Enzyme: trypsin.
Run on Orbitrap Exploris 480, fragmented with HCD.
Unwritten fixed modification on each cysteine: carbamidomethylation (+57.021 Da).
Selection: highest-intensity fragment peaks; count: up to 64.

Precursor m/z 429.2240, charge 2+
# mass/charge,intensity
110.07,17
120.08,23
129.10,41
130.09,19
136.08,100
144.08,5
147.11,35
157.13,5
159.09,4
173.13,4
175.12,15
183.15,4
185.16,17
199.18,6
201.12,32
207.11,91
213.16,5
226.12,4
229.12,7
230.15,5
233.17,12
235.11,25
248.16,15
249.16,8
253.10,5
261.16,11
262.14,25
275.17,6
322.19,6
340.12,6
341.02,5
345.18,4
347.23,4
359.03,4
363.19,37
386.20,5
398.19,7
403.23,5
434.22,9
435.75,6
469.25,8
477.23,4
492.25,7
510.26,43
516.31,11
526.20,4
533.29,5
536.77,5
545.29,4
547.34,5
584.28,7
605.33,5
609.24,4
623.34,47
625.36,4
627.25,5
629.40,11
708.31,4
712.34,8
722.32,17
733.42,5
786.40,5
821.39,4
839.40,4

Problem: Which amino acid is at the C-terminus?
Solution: Residue: lysine (K).

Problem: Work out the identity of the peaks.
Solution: Imm-F = 120.08, y(1)-H2O = 129.10, y(1)-NH3 = 130.09, Imm-Y = 136.08, y(1) = 147.11, a(2) = 207.11, internal-LF-CO = 233.17, b(2) = 235.11, internal-LF = 261.16, y(2) = 262.14, y(3)-H2O = 345.18, y(3) = 363.19, internal-LFTD = 477.23, y(4)-H2O = 492.25, y(4) = 510.26, y(5)-H2O = 605.33, y(5) = 623.34, y(6) = 786.40

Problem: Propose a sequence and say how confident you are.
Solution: AYLFTDK
P(correct): 99%
Also possible: none in contention
Probably mixed in: VLSDHWTVVTK [z=3] - b(2) = 213.16, y(2) = 248.16, y(3) = 347.23, y(5) = 547.34, y(6) = 733.42, b(7) = 839.40